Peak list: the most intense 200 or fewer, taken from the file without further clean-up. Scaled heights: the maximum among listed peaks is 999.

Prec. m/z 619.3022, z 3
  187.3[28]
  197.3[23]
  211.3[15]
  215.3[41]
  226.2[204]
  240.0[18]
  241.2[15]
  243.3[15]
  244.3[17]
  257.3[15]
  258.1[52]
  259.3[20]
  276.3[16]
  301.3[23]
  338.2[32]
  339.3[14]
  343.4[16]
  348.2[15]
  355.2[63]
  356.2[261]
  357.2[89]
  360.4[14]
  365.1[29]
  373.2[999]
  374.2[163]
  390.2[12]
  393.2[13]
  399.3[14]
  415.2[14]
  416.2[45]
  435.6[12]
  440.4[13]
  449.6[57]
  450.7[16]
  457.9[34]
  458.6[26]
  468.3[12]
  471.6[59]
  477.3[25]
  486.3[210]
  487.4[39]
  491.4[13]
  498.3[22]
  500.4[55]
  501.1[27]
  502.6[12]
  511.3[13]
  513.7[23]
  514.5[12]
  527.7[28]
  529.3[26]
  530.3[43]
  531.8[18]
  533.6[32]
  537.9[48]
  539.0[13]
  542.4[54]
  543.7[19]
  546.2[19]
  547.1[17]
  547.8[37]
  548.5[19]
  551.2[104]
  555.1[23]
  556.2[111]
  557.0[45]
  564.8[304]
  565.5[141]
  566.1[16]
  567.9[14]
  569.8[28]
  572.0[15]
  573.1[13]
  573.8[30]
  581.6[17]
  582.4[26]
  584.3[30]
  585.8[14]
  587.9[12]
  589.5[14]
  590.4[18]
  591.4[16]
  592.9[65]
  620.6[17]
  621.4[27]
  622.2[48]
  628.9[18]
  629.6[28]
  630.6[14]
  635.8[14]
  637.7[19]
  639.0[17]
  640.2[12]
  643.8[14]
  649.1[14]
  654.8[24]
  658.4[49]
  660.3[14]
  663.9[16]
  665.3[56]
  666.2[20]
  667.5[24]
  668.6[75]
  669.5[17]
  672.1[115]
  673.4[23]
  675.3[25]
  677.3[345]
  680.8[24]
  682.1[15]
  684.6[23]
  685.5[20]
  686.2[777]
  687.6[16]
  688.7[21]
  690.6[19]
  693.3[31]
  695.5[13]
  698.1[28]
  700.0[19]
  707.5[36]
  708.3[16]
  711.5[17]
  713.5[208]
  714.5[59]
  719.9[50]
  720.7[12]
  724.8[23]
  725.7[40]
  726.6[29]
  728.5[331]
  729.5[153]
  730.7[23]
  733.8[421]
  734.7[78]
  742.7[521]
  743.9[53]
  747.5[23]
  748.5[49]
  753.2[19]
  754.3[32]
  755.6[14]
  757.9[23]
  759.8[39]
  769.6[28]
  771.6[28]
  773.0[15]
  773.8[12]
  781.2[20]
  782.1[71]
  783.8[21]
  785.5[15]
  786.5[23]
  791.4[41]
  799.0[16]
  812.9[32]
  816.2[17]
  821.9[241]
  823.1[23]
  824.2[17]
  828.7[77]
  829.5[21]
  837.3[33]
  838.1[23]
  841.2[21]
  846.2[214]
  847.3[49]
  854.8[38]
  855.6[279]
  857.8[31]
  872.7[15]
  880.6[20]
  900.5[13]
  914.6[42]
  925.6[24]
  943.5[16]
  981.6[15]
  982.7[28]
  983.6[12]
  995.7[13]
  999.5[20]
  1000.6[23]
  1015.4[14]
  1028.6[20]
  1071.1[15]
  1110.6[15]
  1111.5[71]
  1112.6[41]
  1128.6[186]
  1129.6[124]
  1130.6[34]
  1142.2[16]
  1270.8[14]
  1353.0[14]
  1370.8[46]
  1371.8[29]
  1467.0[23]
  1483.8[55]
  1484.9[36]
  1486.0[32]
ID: DVQKEIDNGEIEIPQE
Confidence: near certain, 99%
Modified residues: none | Theoretical neutral mass: 1854.8847 Da | Error: +0.0 ppm | Intensity explained: 52% | Cleavages seen: 8 of 15 | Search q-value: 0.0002 | Source protein: Large ribosomal subunit protein uL11A (rpl1201, P0CT83) | Organism: Schizosaccharomyces pombe | Neutral mass: 1854.885 Da
Peak assignments:
373.2	y3+
686.2	b12++
742.7	b13++
733.8	b13-H2O++ or b13-NH3++
728.5	y6+
564.8	b10++
356.2	y3-NH3+
821.9	y14++
846.2	b15-H2O++
486.3	y4+
713.5	b6+
1128.6	b10+
374.2	y3+ 13C
729.5	y6+ 13C
1129.6	b10+ 13C
556.2	b10-H2O++ or b10-NH3++
357.2	y3-NH3+ 13C
355.2	y3-H2O+
714.5	b6+ 13C
1483.8	b13+
500.4	b9++
258.1	y2-H2O+
1370.8	b12+
487.4	y4+ 13C
1484.9	b13+ 13C
1371.8	b12+ 13C
621.4	b11++
1028.6	y9+

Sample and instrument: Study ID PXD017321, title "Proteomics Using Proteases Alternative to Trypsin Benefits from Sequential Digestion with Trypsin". Organism(s): Schizosaccharomyces pombe OY26. Sample conditions: strain: oy26; material: whole cell lysate; extract: in-gel digest with AspN. Proteins were cut into peptides with Asp-N. Fragmentation: CID; instrument: LTQ Orbitrap Elite. Expect fragment mass errors of up to 0.5 m/z.